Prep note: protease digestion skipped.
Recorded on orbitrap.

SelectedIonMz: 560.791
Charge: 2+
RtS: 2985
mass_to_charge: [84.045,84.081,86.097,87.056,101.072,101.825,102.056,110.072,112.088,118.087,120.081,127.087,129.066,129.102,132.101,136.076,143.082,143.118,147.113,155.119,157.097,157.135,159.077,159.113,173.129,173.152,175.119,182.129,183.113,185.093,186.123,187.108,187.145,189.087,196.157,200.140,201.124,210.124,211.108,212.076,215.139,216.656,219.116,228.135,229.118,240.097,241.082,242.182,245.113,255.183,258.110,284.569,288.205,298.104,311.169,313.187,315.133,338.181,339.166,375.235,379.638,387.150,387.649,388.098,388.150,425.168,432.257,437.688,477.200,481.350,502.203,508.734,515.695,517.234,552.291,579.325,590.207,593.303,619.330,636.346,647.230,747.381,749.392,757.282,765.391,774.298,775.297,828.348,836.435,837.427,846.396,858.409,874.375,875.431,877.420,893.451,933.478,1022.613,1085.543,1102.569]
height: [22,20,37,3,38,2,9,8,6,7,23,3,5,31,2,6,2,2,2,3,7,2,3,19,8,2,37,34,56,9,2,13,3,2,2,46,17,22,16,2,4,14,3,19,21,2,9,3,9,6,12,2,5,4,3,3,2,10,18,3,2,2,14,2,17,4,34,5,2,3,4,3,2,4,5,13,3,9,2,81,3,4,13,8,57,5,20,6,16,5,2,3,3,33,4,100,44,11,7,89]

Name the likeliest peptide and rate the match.
QVQEGFGSLR
Confidence in the match: 99%

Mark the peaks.
893.451 y8, 636.346 y6, 765.391 y7, 183.113 SL-H2O internal, 200.140 a2, 101.072 a1, 86.097 Imm-L/I, 175.119 y1, 432.257 y4, 875.431 y8-H2O, 120.081 Imm-F, 210.124 b2-H2O, 84.045 Imm-E-H2O, 228.135 b2, 339.166 b3-NH3, 201.124 SL internal, 211.108 b2-NH3, 579.325 y5, 258.110 QE internal, 338.181 b3-H2O, 102.056 Imm-E, 173.129 SL-CO internal, 112.088 Imm-R-NH3, 288.205 y2, 747.381 y7-H2O, 375.235 y3, 315.133 QEG internal, 240.097 QE-H2O internal

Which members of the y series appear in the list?
y1, y2, y3, y4, y5, y6, y7 and y8.

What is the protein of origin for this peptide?
SAC3 domain-containing protein 1 (SAC3D1, A6NKF1), residues 203 to 212.

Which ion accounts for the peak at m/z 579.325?
The signal at m/z 579.325 is annotated y5: the last 5 residues (FGSLR), charge 1+.

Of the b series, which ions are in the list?
b2.